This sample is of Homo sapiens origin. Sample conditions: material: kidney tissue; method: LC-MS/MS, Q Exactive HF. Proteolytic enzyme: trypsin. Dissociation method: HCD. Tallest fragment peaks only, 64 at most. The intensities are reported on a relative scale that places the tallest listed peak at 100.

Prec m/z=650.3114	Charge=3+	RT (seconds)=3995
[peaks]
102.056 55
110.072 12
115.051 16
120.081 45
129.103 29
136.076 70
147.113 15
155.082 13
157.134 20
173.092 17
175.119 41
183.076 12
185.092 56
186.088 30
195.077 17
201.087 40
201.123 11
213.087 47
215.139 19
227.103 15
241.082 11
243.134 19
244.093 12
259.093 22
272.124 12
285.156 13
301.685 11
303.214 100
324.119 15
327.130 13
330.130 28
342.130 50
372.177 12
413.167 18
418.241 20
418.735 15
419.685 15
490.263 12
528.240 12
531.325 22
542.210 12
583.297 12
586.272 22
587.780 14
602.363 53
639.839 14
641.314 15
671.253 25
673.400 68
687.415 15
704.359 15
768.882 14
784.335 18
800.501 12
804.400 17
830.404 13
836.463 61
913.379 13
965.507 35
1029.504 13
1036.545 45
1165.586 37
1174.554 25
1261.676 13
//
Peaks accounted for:
175.119,y1
303.214,y2
418.241,y3
531.325,y4
602.363,y5
301.685,y5^2
673.400,y6
836.463,y7
418.735,y7^2
965.507,y8
1036.545,y9
1165.586,y10
583.297,y10^2
639.839,y11^2
704.359,y12^2
768.882,y13^2
804.400,y14^2
213.087,b2
342.130,b3
413.167,b4
542.210,b5
671.253,b6
784.335,b7
913.379,b8
195.077,b2-H2O
324.119,b3-H2O
185.092,a2
173.092,internal EA-CO
183.076,internal EA-H2O
201.087,internal EA
215.139,internal EI-CO
227.103,internal PE
241.082,internal EE-H2O
243.134,internal EI
259.093,internal EE
330.130,internal EAE
372.177,internal EEI
102.056,imm. E
136.076,imm. Y
Suggested sequence: DPEAEEIEAEYAALDKR, probability 98%
Modifications: none
Error: +3.2 ppm
Intensity explained: 74%
Source protein: Ankyrin repeat and IBR domain-containing protein 1 (ANKIB1, Q9P2G1)
Position in protein: 206-222
Protein's organism: Homo sapiens
Neutral mass: 1947.912 Da
Order not fixed by the main ion series: D1-P2